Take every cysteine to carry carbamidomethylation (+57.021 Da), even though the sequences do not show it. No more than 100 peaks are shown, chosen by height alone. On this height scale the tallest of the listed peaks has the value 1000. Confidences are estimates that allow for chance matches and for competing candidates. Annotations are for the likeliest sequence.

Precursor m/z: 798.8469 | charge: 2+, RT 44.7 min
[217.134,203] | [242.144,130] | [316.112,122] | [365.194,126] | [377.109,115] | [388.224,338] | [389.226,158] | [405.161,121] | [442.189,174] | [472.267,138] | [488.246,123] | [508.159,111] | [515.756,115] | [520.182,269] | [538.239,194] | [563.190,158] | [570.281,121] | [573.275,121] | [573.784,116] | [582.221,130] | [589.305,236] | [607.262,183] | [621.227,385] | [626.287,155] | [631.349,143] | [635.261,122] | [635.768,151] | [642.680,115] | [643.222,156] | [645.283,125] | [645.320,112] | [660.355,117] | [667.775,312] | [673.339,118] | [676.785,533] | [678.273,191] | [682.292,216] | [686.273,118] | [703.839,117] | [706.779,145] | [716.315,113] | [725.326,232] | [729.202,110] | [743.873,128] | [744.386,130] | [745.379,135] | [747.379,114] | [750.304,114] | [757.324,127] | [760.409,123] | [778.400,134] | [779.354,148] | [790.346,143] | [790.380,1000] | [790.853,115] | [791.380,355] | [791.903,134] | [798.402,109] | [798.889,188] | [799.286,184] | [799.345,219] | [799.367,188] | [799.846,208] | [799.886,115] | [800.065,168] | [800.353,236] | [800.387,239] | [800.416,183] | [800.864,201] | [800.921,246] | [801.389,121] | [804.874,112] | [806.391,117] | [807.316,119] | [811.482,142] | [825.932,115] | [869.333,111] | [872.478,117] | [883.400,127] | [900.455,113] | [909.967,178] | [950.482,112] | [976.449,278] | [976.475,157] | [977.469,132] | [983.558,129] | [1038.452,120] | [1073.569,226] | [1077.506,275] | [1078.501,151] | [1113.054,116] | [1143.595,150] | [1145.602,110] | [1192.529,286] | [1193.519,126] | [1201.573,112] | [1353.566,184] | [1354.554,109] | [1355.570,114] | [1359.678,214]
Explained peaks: {"388.224": "y4", "790.380": "y7 +CIE", "976.475": "y8 +W", "1077.506": "y9 +T", "1192.529": "y10 +D", "676.785": "y11++ +C", "405.161": "b3 +MLC", "520.182": "b4 +D", "621.227": "b5 +T", "807.316": "b6 +W", "667.775": "y11-H2O++", "217.134": "a2", "790.346": "parent-NH3++", "377.109": "internal CDT", "563.190": "internal CDTW", "389.226": "y4 isotope", "790.853": "parent-NH3++ isotope", "791.380": "y7 isotope", "1078.501": "y9 isotope"}
Possible peptides:
1. MLCDTWCIEAAAR [0.99]
Theoretical neutral mass: 1595.6895 Da | Bond coverage: 6 of 12 | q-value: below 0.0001 | Stretches of unproven order: M1-L2, C7-E9, A10-R13

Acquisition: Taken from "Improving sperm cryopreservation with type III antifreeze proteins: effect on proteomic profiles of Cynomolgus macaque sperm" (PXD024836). Sample details: organism: Macaca fascicularis; material: sperm. Proteins were digested with trypsin. Spectrometer: timsTOF Pro.